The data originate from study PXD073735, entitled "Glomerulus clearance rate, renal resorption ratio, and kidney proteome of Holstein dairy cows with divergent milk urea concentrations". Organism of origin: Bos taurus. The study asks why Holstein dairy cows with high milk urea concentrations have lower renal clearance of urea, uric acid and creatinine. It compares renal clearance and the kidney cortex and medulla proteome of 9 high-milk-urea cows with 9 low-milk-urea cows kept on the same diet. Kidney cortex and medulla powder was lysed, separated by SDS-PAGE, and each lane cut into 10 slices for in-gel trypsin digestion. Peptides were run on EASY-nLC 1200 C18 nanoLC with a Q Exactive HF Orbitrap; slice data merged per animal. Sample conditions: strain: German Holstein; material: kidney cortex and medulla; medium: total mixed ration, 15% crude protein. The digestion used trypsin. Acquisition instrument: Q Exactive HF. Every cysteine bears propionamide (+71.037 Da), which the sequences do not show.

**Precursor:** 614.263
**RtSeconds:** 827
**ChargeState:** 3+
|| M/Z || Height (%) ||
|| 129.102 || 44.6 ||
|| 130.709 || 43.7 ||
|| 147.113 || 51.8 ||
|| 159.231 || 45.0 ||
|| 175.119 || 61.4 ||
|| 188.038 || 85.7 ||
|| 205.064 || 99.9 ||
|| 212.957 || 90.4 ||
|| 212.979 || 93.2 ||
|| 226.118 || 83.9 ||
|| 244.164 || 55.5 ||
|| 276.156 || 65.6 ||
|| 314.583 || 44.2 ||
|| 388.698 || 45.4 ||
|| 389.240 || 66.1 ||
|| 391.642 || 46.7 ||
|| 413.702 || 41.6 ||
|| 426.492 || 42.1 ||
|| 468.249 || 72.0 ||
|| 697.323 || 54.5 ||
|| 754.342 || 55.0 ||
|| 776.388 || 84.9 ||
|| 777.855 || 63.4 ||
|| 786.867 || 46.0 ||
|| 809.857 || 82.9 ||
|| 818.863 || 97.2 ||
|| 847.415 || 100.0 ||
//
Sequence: GM[+15.9949]ENGNM[+15.9949]DLASQEKER
Match confidence: very likely, 90%
Elemental formula: C70H117N23O31S2
Matched intensity: 36%
Protein's organism: Bos taurus
Observed mass: 1839.767 Da
Fragment annotation: 175.119 (y1) | 776.388 (y6) | 388.698 (y6(2+)) | 697.323 (y12(2+)) | 754.342 (y13(2+)) | 818.863 (y14(2+)) | 205.064 (b2) | 786.867 (y14-CH4SO(2+)) | 809.857 (y14-H2O(2+))